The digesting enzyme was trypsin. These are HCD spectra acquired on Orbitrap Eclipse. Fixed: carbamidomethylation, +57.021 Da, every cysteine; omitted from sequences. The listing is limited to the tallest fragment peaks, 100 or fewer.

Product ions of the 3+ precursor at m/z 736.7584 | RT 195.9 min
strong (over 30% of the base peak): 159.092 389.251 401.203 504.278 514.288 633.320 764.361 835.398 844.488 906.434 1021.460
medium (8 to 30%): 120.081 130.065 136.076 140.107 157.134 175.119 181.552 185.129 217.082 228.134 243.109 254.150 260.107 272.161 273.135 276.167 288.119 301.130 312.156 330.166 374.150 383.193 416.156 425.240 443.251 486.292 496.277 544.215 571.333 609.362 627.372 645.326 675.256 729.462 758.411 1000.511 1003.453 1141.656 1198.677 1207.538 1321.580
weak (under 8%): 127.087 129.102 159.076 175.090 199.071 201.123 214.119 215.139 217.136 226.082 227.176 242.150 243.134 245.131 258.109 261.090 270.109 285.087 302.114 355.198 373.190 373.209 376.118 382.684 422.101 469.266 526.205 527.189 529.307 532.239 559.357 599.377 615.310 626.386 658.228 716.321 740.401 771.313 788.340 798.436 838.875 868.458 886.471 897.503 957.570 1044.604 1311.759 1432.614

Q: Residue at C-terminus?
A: Arginine, R.

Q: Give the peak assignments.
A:
175.119: y1
228.134: b2
425.240: b4-NH3
496.277: b5-NH3
514.288: y10-NH3^2
559.357: y5
571.333: y11^2
609.362: b6-NH3
626.386: b6
729.462: y7
798.436: b8
844.488: y8
897.503: b9
957.570: y9
1044.604: y10
1141.656: y11
1198.677: y12
1311.759: y13

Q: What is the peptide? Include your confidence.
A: {"VQITAIGDVLGPSIN[+0.9840]GLASLIR": 0.99}